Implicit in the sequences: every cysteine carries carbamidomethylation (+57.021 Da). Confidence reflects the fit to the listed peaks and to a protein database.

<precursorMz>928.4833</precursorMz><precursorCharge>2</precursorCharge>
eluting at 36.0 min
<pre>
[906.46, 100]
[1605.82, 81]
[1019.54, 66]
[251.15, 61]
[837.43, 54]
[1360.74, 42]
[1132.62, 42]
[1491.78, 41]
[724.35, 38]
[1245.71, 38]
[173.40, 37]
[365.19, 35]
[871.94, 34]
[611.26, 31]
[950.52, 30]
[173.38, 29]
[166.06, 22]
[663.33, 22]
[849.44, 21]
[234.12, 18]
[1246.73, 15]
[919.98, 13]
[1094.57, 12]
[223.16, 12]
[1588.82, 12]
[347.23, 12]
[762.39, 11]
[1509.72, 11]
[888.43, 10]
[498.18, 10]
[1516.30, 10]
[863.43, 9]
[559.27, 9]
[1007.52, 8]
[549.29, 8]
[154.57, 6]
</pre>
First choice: IHNMDLLLGSVNSDLSK
Confidence: 99%
Not ruled out: n/a
Modified residues: none
Formula: C79H134N22O27S
Monoisotopic mass: 1854.9509 Da
Precursor mass error: +0.6 ppm
Explained intensity: 80%
From protein: Uncharacterized protein (FEAC_24890, A0A0D8FRP0)
Position in protein: 174-190
Organism: Ferrimicrobium acidiphilum
Peak annotations:
a2	223.16
b2	251.15
y3	347.23
b3	365.19
HNMD internal	498.18
y5	549.29
b5	611.26
y6	663.33
b6	724.35
y7	762.39
b7	837.43
y8	849.44
y16-NH3^2+	863.43
y16^2+	871.94
y9	906.46
b8	950.52
y10	1019.54
b10	1094.57
y11	1132.62
y12	1245.71
y13	1360.74
y14	1491.78
y15	1605.82

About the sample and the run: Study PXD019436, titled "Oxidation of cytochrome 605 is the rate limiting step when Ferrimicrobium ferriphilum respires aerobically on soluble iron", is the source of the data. The sample was taken from Ferrimicrobium acidiphilum DSM 19497. Experimental condition: run type: fraction series; strain: DSM 19497; material: cells; fraction: basic reverse phase fraction 05. The sample was digested using trypsin. Fragment spectra were generated by HCD and measured on Orbitrap Fusion.